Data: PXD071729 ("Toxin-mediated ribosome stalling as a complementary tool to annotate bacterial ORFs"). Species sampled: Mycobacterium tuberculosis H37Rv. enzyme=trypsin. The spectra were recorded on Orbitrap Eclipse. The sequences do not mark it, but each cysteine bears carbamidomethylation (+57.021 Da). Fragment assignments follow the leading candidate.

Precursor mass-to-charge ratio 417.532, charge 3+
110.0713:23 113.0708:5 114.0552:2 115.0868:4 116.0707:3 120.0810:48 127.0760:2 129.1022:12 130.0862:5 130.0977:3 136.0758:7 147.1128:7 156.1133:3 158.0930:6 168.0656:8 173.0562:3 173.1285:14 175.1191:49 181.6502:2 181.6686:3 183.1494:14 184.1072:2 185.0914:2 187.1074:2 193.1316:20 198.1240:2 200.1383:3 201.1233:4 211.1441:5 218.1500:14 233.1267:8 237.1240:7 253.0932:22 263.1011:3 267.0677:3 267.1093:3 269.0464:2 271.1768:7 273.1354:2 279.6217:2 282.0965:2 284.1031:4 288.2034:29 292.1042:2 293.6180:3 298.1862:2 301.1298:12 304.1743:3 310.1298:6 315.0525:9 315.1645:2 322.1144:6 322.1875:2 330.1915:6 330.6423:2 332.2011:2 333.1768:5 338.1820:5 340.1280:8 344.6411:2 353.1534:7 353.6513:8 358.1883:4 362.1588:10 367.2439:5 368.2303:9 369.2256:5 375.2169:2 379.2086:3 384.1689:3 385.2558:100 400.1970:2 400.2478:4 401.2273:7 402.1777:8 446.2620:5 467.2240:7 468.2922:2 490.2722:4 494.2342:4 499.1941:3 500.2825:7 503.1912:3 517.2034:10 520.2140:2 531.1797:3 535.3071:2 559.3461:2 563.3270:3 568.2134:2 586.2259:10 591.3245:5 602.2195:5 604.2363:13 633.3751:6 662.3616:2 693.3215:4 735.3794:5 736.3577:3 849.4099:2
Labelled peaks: {"385.26": "y3", "175.12": "y1", "120.08": "imm F", "288.20": "y2", "110.07": "imm H", "253.09": "HD internal", "193.13": "y3^2", "183.15": "PI-CO internal", "604.24": "b5", "301.13": "YH internal", "586.23": "b5-H2O", "517.20": "b4", "368.23": "y3-NH3", "402.18": "b3", "340.13": "HDS internal", "271.18": "y2-NH3", "500.28": "y4", "237.12": "a2", "136.08": "imm Y", "158.09": "y1-NH3", "322.11": "HDS-H2O internal", "211.14": "PI internal", "367.24": "y3-H2O", "503.19": "YHDS internal", "384.17": "b3-H2O", "499.19": "b4-H2O", "293.62": "b5-H2O^2", "263.10": "FD internal", "273.14": "YH-CO internal", "849.41": "y7"}
Candidate: TYHDSFDPIR, probability 0.99
Mods: none
Cleavages seen: 7 of 9
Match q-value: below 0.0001
Source protein: Probable sulfatase (atsG, Q6MX51)
Protein's organism: Mycobacterium tuberculosis
Neutral mass: 1249.574 Da
Probably co-isolated: SLHEPEIIDAK, 3+, precursor 417.89. Ions: y1 147.11, b2 201.12, y2 218.15, y3 333.18, b3 338.18, y4 446.26, b4 467.22, y5 559.35, b6 693.32